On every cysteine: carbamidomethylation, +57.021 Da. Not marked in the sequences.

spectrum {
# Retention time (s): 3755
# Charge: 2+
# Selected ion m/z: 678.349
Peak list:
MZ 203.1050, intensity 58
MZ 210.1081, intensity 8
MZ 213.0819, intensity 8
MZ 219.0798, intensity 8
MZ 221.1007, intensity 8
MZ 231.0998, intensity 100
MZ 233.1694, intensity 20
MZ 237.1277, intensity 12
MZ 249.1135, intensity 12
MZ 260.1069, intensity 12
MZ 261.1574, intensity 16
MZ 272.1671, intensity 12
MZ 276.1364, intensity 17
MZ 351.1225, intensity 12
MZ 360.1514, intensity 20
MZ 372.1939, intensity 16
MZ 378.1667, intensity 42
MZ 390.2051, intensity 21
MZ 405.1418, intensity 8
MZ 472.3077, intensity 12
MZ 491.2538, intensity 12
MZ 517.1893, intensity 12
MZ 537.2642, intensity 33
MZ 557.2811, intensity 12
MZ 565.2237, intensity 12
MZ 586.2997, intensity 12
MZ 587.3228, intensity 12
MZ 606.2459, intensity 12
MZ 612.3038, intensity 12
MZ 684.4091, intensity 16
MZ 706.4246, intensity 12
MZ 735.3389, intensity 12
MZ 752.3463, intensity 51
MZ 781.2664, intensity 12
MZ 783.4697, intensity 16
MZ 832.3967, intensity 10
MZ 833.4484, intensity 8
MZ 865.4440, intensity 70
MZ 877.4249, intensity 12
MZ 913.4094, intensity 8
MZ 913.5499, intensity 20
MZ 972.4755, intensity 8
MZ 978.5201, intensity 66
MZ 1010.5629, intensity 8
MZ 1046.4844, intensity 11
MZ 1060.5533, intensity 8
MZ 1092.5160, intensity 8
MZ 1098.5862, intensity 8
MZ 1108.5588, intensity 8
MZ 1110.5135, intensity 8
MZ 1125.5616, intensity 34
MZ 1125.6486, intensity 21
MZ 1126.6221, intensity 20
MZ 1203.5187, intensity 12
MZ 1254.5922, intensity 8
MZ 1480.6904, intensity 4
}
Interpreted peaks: 203.1050 a2, 231.0998 b2, 276.1364 internal FQ, 360.1514 b3-H2O, 372.1939 y3-H2O, 378.1667 b3, 390.2051 y3, 491.2538 b4, 537.2642 y4, 735.3389 y6-NH3, 752.3463 y6, 865.4440 y7, 978.5201 y8, 1108.5588 y9-NH3
Possible peptides:
1) TEFLLNTFQDK | 99%
Formula: C62H94N14O20
Calculated monoisotopic mass: 1354.6769 Da
Backbone bonds with an ion: 6 of 10

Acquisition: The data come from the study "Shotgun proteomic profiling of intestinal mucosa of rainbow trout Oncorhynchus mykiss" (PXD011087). Source species: Oncorhynchus mykiss. Experimental condition: material: posterior intestinal mucosa; treatment: Yersinia ruckeri biotype 2 (A7959-11) bath exposure; time: 3 days post exposure; extract: FASP tryptic digest. Proteins were subjected to digestion with trypsin. Mass spectrometer used: TripleTOF 5600.